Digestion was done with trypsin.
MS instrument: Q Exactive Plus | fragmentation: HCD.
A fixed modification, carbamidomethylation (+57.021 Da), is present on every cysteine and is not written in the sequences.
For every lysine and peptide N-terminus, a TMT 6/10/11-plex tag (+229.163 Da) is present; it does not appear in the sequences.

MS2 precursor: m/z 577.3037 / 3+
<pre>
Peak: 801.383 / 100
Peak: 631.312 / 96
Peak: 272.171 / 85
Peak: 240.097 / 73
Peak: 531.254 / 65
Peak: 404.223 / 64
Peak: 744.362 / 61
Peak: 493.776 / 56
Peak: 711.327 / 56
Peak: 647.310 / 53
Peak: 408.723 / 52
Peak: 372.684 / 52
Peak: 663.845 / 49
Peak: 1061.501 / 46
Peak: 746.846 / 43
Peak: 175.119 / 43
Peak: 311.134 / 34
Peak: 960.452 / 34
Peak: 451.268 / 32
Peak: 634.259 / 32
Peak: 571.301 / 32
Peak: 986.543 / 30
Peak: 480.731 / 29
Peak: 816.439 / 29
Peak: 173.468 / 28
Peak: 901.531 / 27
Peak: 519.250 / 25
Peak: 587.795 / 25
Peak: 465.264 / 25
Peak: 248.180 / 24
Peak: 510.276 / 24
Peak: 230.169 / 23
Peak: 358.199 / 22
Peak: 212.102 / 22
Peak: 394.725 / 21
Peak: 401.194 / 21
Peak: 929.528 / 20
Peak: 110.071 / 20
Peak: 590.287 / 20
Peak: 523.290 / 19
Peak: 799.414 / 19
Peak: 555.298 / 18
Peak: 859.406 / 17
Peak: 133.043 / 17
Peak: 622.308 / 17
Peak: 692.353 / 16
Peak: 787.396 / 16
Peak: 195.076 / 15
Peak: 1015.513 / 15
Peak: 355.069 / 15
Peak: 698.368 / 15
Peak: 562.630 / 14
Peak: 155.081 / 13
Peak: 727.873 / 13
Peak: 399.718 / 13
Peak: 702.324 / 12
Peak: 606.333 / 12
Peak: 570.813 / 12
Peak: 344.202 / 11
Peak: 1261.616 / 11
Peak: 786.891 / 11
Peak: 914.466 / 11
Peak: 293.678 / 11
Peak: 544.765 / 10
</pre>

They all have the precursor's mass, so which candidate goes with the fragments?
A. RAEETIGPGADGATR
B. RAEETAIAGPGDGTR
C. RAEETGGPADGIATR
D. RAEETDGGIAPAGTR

It's A: RAEETIGPGADGATR. Totals of matched b and y ions: 24 for A, 8 for B, 9 for C and 10 for D.

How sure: 0.99
What each peak is: y1 (175.119) | y4 (404.223) | y5 (519.250) | y6 (590.287) | y7 (647.310) | y8 (744.362) | y8++ (372.684) | y9 (801.383) | y9++ (401.194) | y10 (914.466) | y11 (1015.513) | b3++ (293.678) | b4++ (358.199) | b5 (816.439) | b5++ (408.723) | b6 (929.528) | b6++ (465.264) | b7 (986.543) | b7++ (493.776) | b9++ (570.813) | b10++ (606.333) | b11++ (663.845) | b12++ (692.353) | b13++ (727.873) | b4-NH3 (698.368) | b5-NH3 (799.414) | b5-H2O++ (399.718) | a6 (901.531) | precursor-H2O+++ (571.301) | int(GP) (155.081) | int(GPG) (212.102) | whole tag (230.169)